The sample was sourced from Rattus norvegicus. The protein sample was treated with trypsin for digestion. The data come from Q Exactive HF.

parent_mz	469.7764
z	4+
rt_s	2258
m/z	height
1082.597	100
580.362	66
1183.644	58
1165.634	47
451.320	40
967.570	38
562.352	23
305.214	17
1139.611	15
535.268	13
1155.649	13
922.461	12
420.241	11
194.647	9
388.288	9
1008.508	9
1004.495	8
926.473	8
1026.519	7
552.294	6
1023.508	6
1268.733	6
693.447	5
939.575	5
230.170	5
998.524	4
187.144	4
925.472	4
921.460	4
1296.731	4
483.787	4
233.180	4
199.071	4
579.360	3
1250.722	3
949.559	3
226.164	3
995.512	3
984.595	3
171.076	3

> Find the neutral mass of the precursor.
It comes to 1875.076 Da, via (m/z − 1.00728) × 4.

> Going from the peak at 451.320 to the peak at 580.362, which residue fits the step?
The gap equals 129.042 and corresponds to glutamate (E), which has a residue mass of 129.043.

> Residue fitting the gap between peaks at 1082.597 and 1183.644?
It works out to 101.047, which fits threonine (T) (residue mass 101.048).

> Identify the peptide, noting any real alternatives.
(tmtpro)-DDK(tmtpro)DTIEK(tmtpro)
Posterior probability: 0.99
Lower-ranked matches: none

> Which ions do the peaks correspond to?
1082.60 (b4) | 580.36 (y2) | 1183.64 (b5) | 1165.63 (b5-H2O) | 451.32 (y1) | 967.57 (b3) | 562.35 (y2-H2O) | 305.21 (cleaved tag) | 535.27 (b2) | 1155.65 (a5) | 420.24 (b1) | 1268.73 (a6) | 693.45 (y3) | 939.58 (a3) | 1296.73 (b6) | 949.56 (b3-H2O) | 226.16 (y1++)

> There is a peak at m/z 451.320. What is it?
That peak, m/z 451.320, is y1: the last residue (K), charge 1+.